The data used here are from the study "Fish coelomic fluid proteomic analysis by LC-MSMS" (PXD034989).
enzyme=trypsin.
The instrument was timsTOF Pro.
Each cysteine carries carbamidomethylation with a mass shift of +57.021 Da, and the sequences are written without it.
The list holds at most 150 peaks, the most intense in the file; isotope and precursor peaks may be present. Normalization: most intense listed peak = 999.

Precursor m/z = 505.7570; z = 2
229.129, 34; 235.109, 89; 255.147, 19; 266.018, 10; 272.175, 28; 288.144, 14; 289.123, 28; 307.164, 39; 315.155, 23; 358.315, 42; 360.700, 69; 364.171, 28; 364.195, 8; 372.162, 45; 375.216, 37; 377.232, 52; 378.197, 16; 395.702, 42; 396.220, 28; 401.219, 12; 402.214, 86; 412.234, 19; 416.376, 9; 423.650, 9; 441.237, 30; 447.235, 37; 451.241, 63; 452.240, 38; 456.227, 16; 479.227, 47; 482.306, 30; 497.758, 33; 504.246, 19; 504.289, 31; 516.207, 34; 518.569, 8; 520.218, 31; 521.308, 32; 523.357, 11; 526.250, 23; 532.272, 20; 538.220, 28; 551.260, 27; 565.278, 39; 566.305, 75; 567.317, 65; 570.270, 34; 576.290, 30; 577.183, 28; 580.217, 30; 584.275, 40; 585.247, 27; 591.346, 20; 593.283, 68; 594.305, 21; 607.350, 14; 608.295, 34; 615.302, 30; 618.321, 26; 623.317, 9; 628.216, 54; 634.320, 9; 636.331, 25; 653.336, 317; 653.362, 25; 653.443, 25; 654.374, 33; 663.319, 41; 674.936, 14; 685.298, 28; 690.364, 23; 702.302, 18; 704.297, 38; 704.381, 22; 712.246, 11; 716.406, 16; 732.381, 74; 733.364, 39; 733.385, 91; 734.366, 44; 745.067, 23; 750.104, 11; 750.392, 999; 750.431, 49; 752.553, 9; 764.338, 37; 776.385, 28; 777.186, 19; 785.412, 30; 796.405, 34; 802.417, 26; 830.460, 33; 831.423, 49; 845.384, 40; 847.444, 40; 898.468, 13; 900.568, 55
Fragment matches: 255.147 (y2-NH3), 272.175 (y2), 402.214 (y3-NH3), 479.227 (internal-PSFF), 566.305 (y4), 653.336 (y5), 732.381 (y6-H2O), 733.364 (y6-NH3), 750.392 (y6), 847.444 (y7)
What it could be:
* YPPSFFPR - 98%
PTMs: none
Molecular formula: C51H67N11O11
Calculated mass: 1009.5022 Da
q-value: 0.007
Residues the ladder does not order: P7-R8